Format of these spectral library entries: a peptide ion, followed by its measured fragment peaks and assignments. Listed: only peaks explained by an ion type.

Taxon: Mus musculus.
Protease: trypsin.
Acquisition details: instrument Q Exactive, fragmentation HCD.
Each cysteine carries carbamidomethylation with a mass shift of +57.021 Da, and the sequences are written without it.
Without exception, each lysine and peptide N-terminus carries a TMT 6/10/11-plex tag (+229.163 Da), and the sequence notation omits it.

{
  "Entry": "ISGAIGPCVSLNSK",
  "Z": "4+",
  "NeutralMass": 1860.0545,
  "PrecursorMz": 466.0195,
  "mz": [133.043, 155.081, 230.095, 230.170, 232.111, 258.090, 260.106, 315.111, 315.259, 329.128, 343.254, 347.137, 357.158, 376.275, 430.286, 444.190, 445.297, 459.311, 463.307, 487.307, 530.349, 558.344, 560.321, 577.350, 643.432, 671.428, 673.408, 690.433, 728.449, 760.439, 777.466, 876.532],
  "intensity": [15, 12, 11, 56, 6, 21, 3, 18, 6, 4, 15, 4, 6, 45, 8, 4, 3, 4, 36, 46, 35, 100, 16, 25, 4, 21, 3, 6, 23, 7, 10, 4],
  "label": ["immonium C(cam)", "internal GP", "internal PC-CO", "intact tag", "internal CV-CO", "internal PC", "internal CV", "internal GPC", "a_1", "internal CVS-H2O", "b_1", "internal CVS", "internal PCV", "y_1", "b_2", "internal PCVS", "y_2-H2O", "a_3", "y_2", "b_3", "a_4", "b_4", "y_3-NH3", "y_3", "a_5", "b_5", "y_4-NH3", "y_4", "b_6", "y_5-NH3", "y_5", "y_6"]
}
Certainty: 0.99

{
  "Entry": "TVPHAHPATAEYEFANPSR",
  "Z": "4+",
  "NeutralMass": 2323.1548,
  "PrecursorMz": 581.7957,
  "mz": [102.055, 110.071, 112.087, 120.081, 136.076, 141.102, 158.092, 169.097, 173.092, 175.119, 180.105, 185.092, 186.086, 191.118, 219.112, 230.170, 235.119, 245.124, 252.134, 262.151, 265.118, 270.144, 293.113, 331.218, 332.703, 342.177, 359.203, 368.221, 430.286, 436.750, 456.219, 470.224, 473.246, 485.277, 520.795, 544.283, 562.313, 571.319, 597.831, 606.837, 636.400, 664.398, 671.358, 691.351, 707.434, 735.434, 752.889, 802.381, 817.411, 820.394, 844.497, 872.493, 983.458],
  "intensity": [35, 50, 4, 99, 100, 4, 6, 6, 6, 30, 4, 4, 4, 5, 5, 29, 7, 4, 8, 4, 5, 9, 7, 10, 6, 18, 39, 5, 25, 35, 8, 9, 31, 6, 16, 37, 27, 7, 14, 11, 4, 14, 50, 35, 6, 28, 12, 4, 10, 12, 8, 25, 4],
  "label": ["immonium E", "immonium H", "immonium R-NH3", "immonium F", "immonium Y", "internal PA-CO", "y_1-NH3", "internal PA", "internal AT", "y_1", "y_3++", "internal PS", "internal AN", "internal FA-CO", "internal FA", "intact tag", "internal PH", "y_2-NH3", "internal PAT-H2O", "y_2", "internal EY-CO", "internal PAT", "internal EY", "b_1", "b_4++", "y_3-NH3", "y_3", "b_5++", "b_2", "b_6++", "y_4-NH3", "internal PATAE", "y_4", "b_7++", "b_8++", "y_5", "b_9-H2O++", "b_9++", "b_10-H2O++", "b_10++", "a_4", "b_4", "b_11++", "y_6", "a_5", "b_5", "b_12++", "y_7-H2O", "b_13++", "y_7", "a_6", "b_6", "y_8"]
}
Certainty: 0.99